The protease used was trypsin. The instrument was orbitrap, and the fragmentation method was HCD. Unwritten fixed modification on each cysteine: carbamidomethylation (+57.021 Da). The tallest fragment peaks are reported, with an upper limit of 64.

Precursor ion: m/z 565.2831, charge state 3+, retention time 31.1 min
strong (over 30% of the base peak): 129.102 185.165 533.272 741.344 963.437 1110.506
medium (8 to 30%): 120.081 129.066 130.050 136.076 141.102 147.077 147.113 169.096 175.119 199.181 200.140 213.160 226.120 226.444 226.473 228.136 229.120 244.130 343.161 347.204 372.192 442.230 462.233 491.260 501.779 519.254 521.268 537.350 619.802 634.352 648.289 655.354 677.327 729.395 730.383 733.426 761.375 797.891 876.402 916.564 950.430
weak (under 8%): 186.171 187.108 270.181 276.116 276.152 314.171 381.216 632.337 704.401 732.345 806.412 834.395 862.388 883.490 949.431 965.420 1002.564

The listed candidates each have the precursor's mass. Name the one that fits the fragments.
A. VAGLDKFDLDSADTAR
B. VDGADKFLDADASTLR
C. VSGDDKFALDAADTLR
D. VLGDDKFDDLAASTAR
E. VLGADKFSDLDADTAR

VLGADKFSDLDADTAR (E). Per candidate, the matched b and y ions number 10 for A, 3 for B, 5 for C, 6 for D and 15 for E.

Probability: 0.99
Annotated peaks:
- 120.081: Imm-F
- 129.066: internal GA
- 175.119: y1
- 185.165: a2
- 213.160: b2
- 229.120: internal DL
- 244.130: internal DK
- 270.181: b3
- 347.204: y3
- 372.192: y7-H2O^2+
- 462.233: y4
- 533.272: y5
- 619.802: y11^2+
- 648.289: y6
- 677.327: y12^2+
- 732.345: y14-H2O^2+
- 741.344: y14^2+
- 761.375: y7
- 797.891: y15^2+
- 876.402: y8
- 963.437: y9
- 1110.506: y10